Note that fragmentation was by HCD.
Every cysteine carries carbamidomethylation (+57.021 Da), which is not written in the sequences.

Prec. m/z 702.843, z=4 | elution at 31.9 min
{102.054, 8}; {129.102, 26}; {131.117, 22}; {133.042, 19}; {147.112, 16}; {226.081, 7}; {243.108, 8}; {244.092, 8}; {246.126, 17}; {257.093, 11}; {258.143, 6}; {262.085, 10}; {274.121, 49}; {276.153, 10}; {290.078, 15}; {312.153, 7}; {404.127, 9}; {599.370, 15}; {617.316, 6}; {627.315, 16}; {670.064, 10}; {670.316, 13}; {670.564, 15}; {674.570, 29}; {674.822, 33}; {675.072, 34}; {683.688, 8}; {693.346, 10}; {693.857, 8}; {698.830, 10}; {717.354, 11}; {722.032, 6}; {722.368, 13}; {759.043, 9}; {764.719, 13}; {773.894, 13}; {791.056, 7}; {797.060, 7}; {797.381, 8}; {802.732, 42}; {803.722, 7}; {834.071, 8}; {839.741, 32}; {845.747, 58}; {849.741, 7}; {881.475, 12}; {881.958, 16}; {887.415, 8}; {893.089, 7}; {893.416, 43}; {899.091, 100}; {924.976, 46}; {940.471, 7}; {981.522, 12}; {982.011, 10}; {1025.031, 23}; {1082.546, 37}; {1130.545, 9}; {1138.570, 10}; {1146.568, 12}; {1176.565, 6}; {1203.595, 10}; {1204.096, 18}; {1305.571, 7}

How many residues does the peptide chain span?
23 residues in total.

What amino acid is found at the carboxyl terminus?
Lysine, written K.

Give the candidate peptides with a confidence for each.
ICENQDSISSKLKECCEKPLLEK
How sure: secure
Also possible: none close

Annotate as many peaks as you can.
Imm-E at 102.054, y1-H2O at 129.102, Imm-C(cam) at 133.042, y1 at 147.112, internal-EN-H2O at 226.081, internal-NQ at 243.108, internal-EN at 244.092, a2 at 246.126, y2-H2O at 258.143, internal-CE-CO at 262.085, b2 at 274.121, y2 at 276.153, internal-CE at 290.078, y5 at 599.370, y22++++ at 674.570, y22++++ isotope at 674.822, y22++++ 2nd isotope at 675.072, y17+++ at 683.688, y11++ at 717.354, y18+++ at 722.032, y18+++ isotope at 722.368, y19+++ at 764.719, y12++ at 773.894, y20+++ at 802.732, y21+++ at 845.747, y22+++ at 899.091, y15++ at 924.976, y16++ at 981.522, y17++ at 1025.031, y18++ at 1082.546, y19++ at 1146.568, y9 at 1176.565, y20++ at 1203.595, y20++ isotope at 1204.096